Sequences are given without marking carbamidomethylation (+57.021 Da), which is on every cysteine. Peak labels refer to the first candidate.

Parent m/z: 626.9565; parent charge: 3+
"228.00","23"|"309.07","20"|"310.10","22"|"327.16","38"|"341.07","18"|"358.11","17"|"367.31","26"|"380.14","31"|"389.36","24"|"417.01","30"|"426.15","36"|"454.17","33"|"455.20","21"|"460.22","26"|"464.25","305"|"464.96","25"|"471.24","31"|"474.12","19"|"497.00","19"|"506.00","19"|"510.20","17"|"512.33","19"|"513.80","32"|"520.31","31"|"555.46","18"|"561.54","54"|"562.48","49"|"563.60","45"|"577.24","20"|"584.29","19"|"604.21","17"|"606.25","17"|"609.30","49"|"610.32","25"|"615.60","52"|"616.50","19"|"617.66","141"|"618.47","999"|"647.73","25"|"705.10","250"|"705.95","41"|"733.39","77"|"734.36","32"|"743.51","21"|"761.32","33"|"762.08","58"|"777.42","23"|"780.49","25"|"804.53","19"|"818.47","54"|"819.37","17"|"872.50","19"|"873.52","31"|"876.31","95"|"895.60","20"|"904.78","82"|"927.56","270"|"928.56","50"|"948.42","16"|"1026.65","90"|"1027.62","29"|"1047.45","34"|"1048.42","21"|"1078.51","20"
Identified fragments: 464.25 = y12-H2O^3, 705.10 = y12^2, 876.31 = y15^2, 904.78 = y16^2, 733.39 = y6, 818.47 = y14^2, 1047.45 = b10, 761.32 = y13^2, 454.17 = b5-NH3, 734.36 = y6+i, 471.24 = b5, 647.73 = y11^2, 1048.42 = b10+i
Peptide call: AGDNINEFADVPDDKMK - almost certain, 99%
Calculated monoisotopic mass: 1877.8465 Da
Matched intensity: 28%
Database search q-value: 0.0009

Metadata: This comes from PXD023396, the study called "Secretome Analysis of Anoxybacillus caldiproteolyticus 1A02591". The sample originates from Thermaerobacillus caldiproteolyticus. Sample details: strain: 1A02591; material: culture supernatant (secretome); medium: casein medium (0.3% casein, 0.2% yeast extract, artificial seawater, pH 7.5); time: 12 h growth at 55°C; extract: TCA/acetone precipitated proteins, trypsin digest; genome: JAEILW000000000. Enzyme used for proteolysis: trypsin. Peptides were fragmented with CID and the spectra were recorded on LTQ Orbitrap Elite. The fragment scans are low resolution (about ±0.5 m/z).